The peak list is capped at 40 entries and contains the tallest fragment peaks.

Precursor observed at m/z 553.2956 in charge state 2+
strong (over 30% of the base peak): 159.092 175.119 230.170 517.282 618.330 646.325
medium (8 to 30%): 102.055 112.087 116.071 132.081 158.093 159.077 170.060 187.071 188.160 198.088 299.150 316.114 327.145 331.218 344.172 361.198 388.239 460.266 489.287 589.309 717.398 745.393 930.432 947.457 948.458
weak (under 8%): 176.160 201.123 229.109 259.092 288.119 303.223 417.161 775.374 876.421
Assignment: [TMT6plex]-TGEEVWR
Probability correct: 99%
PTMs: a TMT 6/10/11-plex tag on the N-terminus; Molecular formula: C46[13C]4H77N12[15N]O15; Monoisotopic mass: 1104.5767 Da; Precursor mass error: -0.0 ppm; Backbone bonds with an ion: 6 of 6; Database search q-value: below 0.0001; Observed mass: 1104.577 Da; Residues whose order the peaks leave open: none
Annotation: 175.119 y1, 361.198 y2, 460.266 y3, 589.309 y4, 775.374 y6, 331.218 b1, 388.239 b2, 517.282 b3, 646.325 b4, 745.393 b5, 158.093 y1-NH3, 344.172 y2-NH3, 303.223 a1, 489.287 a3, 618.330 a4, 717.398 a5, 159.077 internal GE-CO, 187.071 internal GE, 259.092 internal EE, 316.114 internal GEE, 102.055 imm E, 112.087 imm R-NH3, 159.092 imm W, 230.170 cleaved tag

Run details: Sample from Drosophila melanogaster. The sample: material: whole embryos; time: 3-5 h after egg laying (post-MZT); extract: iPOND streptavidin pull-down of EdU-labelled nascent chromatin; multiplexed conditions: EdU pulse and thymidine chase replicates. The digestion used trypsin. Fragmentation = HCD.